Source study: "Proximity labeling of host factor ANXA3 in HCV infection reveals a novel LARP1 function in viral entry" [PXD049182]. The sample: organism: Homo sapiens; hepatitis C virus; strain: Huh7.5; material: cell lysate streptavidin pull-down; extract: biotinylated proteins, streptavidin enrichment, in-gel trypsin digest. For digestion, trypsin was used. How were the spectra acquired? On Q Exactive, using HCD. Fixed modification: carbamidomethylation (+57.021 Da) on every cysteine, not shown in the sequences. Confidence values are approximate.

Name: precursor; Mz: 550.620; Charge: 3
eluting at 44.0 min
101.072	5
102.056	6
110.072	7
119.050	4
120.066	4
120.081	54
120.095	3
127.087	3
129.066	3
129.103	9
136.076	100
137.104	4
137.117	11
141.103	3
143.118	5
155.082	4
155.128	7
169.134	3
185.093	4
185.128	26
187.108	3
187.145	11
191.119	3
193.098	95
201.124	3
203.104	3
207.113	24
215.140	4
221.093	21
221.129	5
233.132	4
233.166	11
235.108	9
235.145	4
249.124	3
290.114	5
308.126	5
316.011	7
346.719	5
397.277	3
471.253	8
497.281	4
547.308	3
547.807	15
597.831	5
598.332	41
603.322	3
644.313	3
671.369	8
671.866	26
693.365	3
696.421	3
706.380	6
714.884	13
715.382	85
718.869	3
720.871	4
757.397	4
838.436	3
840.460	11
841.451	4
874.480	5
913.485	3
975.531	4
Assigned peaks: 185.128 is y1 +R[+10.0083], 397.277 is y3 +IV, 346.719 is y5^2+ +R[+10.0083]E, 497.281 is y8^2+ +TAE, 547.807 is y9^2+ +T, 598.332 is y10^2+ +T, 671.866 is y11^2+ +F, 715.382 is y12^2+ +S, 221.093 is b2 +GY, 308.126 is b3 +S, 706.380 is y12-H2O^2+, 290.114 is b3-H2O, 193.098 is a2, 185.093 is internal TT-H2O, 203.104 is internal TT, 207.113 is internal SF-CO, 221.129 is internal FT-CO, 235.108 is internal SF, 249.124 is internal FT, 102.056 is immonium E, 120.081 is immonium F, 136.076 is immonium Y
Proposed sequence: GYSFTTTAER[+10.0083]EIVR[+10.0083], 99%
Chemical formula: C59[13C]12H112N12[15N]8O24
Matched intensity: 72%
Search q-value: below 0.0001
Residues whose order the peaks leave open: G1-Y2, T7-E9, R10-E11, I12-V13